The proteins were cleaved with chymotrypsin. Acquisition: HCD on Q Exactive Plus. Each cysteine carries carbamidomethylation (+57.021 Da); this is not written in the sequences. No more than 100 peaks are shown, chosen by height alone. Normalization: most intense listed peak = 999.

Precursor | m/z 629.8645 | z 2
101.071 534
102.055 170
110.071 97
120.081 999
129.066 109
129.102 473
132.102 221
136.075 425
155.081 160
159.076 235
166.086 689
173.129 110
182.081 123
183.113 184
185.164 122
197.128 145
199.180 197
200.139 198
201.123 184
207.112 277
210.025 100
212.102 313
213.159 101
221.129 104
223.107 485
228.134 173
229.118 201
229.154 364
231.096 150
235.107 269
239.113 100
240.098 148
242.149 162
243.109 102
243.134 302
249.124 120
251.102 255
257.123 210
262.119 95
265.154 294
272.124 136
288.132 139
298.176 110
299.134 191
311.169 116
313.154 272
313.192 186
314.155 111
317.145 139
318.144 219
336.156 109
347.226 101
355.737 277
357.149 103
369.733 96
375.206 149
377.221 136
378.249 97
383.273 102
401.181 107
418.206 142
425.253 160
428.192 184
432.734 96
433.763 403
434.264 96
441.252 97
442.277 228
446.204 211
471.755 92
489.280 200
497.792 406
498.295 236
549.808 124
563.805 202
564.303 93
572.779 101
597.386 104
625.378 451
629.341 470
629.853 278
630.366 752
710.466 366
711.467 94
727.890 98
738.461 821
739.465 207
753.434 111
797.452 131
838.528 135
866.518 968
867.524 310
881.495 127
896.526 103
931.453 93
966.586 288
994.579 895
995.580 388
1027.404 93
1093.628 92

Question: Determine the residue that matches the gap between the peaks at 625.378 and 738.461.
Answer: Gap: 113.083 | Match: leucine or isoleucine (L/I) | Residue mass: 113.084

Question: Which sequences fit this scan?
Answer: ILRNQIQQVF
Conf.: very high, 99%
Alternative assignments: n/a

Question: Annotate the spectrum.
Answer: 120.081 [imm F]; 866.518 [b7]; 994.579 [b8]; 738.461 [b6]; 166.086 [y1]; 101.071 [imm Q]; 625.378 [b5]; 497.792 [b8^2]; 433.763 [b7^2]; 995.580 [b8+i]; 710.466 [a6]; 867.524 [b7+i]; 265.154 [y2]; 966.586 [a8]; 498.295 [b8^2+i]; 739.465 [b6+i]; 489.280 [b8-17^2]; 199.180 [a2]; 313.192 [b5^2]; 425.253 [b7-17^2]; 838.528 [a7]; 597.386 [a5]; 383.273 [b3]; 434.264 [b7^2+i]; 369.733 [b6^2]; 711.467 [a6+i]

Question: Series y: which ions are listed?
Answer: y1 and y2.

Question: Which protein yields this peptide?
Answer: Microtubule-associated serine/threonine-protein kinase 3 (MAST3, O60307), residues 404 to 413.